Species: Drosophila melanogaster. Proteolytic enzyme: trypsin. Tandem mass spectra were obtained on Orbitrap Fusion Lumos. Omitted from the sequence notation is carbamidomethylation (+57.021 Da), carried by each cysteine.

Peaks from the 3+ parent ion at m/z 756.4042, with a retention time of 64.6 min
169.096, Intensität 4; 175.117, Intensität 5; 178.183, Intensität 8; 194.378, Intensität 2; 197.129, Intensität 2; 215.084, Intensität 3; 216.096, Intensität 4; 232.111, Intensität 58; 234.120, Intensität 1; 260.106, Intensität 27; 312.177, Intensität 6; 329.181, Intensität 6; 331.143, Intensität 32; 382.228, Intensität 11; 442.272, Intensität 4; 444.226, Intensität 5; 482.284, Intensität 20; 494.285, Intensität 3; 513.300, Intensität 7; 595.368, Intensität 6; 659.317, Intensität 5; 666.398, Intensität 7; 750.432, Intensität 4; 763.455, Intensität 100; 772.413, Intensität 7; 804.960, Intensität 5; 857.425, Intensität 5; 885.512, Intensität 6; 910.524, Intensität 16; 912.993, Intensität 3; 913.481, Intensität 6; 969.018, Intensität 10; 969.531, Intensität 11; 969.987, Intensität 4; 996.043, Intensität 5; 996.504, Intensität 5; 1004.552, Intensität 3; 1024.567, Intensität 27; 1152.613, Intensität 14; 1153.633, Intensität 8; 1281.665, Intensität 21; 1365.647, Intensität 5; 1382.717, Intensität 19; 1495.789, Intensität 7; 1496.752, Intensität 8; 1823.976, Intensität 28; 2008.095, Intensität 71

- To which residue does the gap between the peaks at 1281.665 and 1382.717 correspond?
  The match is threonine (T): gap 101.052, residue mass 101.048.

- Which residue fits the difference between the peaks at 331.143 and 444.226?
  Taking the difference yields 113.083, in agreement with leucine or isoleucine (L/I), residue mass 113.084.

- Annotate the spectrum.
  175.117 [y1 +R]; 312.177 [y2 +H]; 482.284 [y4 +GI]; 595.368 [y5 +I]; 666.398 [y6 +A]; 763.455 [y7 +P]; 382.228 [y7^2]; 910.524 [y8 +F]; 1024.567 [y9 +N]; 1152.613 [y10 +Q]; 1281.665 [y11 +E]; 1382.717 [y12 +T]; 1495.789 [y13 +L]; 1823.976 [y16 +SQL]; 2008.095 [y18 +AL]; 1004.552 [y18^2]; 260.106 [b2 +CV]; 331.143 [b3 +A]; 444.226 [b4 +L]; 659.317 [b6 +SQ]; 996.043 [y18-NH3^2]; 232.111 [a2]; 169.096 [int PA]; 216.096 [int SQ]; 329.181 [int LSQ]

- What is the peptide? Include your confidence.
  CVALSQLLTEQNFPAIGIHR
How sure: confident, 99%
Other contenders: none in contention

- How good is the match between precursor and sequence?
  A theoretical m/z of 756.4037 puts the error at +0.7 ppm.

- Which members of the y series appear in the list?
  y1, y2, y4, y5, y6, y7, y8, y9, y10, y11, y12, y13, y16 and y18.

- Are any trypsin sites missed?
  No missed sites.

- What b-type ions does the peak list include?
  b2, b3, b4 and b6.